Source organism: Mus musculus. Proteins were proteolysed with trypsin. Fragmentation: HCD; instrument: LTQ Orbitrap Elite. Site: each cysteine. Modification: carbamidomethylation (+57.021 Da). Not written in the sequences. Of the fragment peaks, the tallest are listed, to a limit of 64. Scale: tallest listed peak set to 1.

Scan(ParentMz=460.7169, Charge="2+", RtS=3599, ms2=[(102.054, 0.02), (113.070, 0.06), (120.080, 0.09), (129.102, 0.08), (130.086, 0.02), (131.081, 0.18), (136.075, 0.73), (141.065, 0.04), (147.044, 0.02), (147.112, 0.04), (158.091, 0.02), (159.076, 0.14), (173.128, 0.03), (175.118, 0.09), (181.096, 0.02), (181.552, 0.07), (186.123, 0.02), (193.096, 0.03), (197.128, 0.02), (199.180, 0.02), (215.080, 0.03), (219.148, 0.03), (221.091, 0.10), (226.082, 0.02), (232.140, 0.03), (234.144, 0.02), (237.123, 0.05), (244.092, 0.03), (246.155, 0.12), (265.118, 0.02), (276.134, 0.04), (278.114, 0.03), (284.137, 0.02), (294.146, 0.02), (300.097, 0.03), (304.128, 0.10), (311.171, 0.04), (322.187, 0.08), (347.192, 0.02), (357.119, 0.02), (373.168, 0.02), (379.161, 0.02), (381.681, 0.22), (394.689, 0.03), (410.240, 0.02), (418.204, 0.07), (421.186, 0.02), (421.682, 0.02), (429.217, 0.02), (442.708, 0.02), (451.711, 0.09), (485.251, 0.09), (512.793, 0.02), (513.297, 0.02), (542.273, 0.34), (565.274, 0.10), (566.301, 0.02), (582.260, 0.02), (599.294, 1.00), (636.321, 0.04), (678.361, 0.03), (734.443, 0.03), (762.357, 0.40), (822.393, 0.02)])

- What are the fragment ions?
  175.118	y1
322.187	y2
485.251	y3
542.273	y4
599.294	y5
762.357	y6
381.681	y6^2
159.076	b2
379.161	b4
158.091	y1-17
373.168	y6-17^2
141.065	b2-18
304.128	b3-18
131.081	a2
294.146	a3
451.711	precursor-18^2
193.096	internal-YG-28
221.091	internal-YG
237.123	internal-TY-28
265.118	internal-TY
278.114	internal-YGG
120.080	F immonium
136.075	Y immonium

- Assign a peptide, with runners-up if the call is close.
  GTYGGYFR
Probability correct: 99%

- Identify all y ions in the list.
  y1, y2, y3, y4, y5 and y6.

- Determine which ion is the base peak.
  m/z 599.294 is assigned as y5, that is, the last 5 residues (GGYFR), charge 1+.

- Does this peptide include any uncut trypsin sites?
  There are none.